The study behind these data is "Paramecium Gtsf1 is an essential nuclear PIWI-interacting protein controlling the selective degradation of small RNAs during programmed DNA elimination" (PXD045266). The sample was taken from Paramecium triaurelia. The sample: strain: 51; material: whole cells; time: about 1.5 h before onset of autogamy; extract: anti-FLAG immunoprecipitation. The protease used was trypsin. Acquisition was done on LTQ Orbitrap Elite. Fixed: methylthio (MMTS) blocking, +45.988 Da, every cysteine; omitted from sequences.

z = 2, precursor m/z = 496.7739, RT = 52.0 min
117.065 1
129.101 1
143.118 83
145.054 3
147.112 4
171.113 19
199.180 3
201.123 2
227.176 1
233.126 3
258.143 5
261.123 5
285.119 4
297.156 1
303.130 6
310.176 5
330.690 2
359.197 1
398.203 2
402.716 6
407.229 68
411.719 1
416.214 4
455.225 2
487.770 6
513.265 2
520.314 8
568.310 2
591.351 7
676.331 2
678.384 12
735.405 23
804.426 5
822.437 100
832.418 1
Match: GISGSALPYK, probability 99%
Modified residues: none; Calculated monoisotopic mass: 991.5338 Da; Precursor error: -0.6 ppm; Backbone bonds with an ion: 8 of 9; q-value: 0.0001; Order not fixed by the main ion series: G1-I2
Assigned peaks: y_1+ (147.112) | y_2+ (310.176) | y_3+ (407.229) | y_4+ (520.314) | y_5+ (591.351) | y_6+ (678.384) | y_7+ (735.405) | y_8+ (822.437) | y_8++ (411.719) | b_2+ (171.113) | b_3+ (258.143) | y_1-H2O+ (129.101) | y_6-H2O++ (330.690) | y_7-H2O++ (359.197) | y_8-H2O+ (804.426) | y_8-H2O++ (402.716) | b_4-H2O+ (297.156) | b_6-H2O+ (455.225) | b_7-H2O+ (568.310) | a_2+ (143.118) | precursor-H2O++ (487.770) | int(IS) (201.123) | int(PY-CO) (233.126) | int(PY) (261.123) | int(SGSA) (303.130)